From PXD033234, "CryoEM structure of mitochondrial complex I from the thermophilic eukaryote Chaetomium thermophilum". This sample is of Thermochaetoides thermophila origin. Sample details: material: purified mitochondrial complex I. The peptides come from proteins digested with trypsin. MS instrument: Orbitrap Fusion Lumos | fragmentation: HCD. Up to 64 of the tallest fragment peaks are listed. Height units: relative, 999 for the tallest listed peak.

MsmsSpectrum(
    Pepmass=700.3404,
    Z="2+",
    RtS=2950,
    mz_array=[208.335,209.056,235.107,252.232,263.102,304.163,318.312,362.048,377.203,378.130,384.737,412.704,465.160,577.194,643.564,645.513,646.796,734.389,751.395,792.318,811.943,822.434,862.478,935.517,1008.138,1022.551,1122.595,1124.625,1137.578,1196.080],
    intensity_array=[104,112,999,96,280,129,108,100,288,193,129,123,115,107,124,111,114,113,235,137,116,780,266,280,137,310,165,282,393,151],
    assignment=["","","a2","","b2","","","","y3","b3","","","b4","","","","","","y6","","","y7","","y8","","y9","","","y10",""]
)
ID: DFDSLANFITEK
Match confidence: 0.99
Modifications: none; Monoisotopic mass: 1398.6667 Da; Share of listed intensity explained: 59%; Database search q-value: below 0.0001; Source protein: protein disulfide-isomerase (CTHT_0065740, G0SGB6); Protein positions: 117-128; Organism: Chaetomium thermophilum